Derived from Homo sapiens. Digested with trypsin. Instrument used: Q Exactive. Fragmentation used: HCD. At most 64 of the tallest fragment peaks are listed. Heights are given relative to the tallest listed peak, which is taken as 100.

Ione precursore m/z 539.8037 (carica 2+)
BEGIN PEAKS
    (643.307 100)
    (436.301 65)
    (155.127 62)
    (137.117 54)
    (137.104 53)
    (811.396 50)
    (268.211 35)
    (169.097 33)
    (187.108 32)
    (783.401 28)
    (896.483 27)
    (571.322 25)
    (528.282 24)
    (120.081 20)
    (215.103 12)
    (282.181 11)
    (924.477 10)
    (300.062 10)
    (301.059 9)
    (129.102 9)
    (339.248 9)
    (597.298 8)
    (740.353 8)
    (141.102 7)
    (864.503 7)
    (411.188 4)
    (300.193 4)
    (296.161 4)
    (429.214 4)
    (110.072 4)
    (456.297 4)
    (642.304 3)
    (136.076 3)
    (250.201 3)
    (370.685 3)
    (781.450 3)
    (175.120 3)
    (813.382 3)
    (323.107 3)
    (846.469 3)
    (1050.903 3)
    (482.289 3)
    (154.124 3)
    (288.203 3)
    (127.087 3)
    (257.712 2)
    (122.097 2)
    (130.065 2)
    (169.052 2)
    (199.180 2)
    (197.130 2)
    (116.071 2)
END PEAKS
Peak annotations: 155.127 y1, 268.211 y2, 339.248 y3, 436.301 y4, 864.503 y7, 482.289 y8 2+, 215.103 b2, 528.282 b4, 643.307 b5, 740.353 b6, 370.685 b6 2+, 811.396 b7, 924.477 b8, 137.117 y1-H2O, 250.201 y2-H2O, 187.108 a2, 783.401 a7, 896.483 a8, 141.102 int. PA-CO, 169.097 int. PA, 282.181 int. PAL, 429.214 int. FR(+10)D, 120.081 imm F
Ranked matches:
  DVFR(+10)DPALK(+8): 99%
Modified residues: a heavy SILAC label on R4 and a heavy SILAC label on K9
Calculated monoisotopic mass: 1077.5938 Da
Precursor mass error: -0.8 ppm
Intensity explained: 77%
Cleavages seen: 7 of 8
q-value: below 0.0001